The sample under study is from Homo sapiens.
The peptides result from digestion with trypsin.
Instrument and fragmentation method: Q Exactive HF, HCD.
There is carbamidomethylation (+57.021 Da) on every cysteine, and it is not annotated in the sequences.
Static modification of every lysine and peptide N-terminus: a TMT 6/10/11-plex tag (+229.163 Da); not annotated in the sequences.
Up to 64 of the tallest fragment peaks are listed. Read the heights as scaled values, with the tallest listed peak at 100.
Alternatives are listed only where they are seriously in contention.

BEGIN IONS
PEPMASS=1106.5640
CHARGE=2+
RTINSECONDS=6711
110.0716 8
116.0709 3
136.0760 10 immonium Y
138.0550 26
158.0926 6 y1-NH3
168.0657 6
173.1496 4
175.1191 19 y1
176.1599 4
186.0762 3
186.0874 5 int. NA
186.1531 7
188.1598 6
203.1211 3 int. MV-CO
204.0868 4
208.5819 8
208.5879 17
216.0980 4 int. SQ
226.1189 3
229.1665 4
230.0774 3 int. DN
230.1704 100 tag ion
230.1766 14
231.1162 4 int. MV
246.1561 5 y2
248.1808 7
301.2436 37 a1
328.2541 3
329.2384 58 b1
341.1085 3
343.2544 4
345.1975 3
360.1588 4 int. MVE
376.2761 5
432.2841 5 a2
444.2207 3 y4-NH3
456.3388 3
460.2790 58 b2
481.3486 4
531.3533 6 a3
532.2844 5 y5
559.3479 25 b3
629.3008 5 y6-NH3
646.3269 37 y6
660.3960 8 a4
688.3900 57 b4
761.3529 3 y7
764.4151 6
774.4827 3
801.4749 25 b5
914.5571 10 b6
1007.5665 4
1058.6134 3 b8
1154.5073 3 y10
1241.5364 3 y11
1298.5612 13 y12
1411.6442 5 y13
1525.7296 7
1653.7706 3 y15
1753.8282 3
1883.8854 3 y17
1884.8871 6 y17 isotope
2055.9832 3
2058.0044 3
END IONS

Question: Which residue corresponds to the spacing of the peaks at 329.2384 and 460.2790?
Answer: Observed 131.0406, residue mass 131.0405, matched to methionine (M).

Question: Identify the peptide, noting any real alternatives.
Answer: VMVELLGSYTEDNASQAR
P(correct): 99%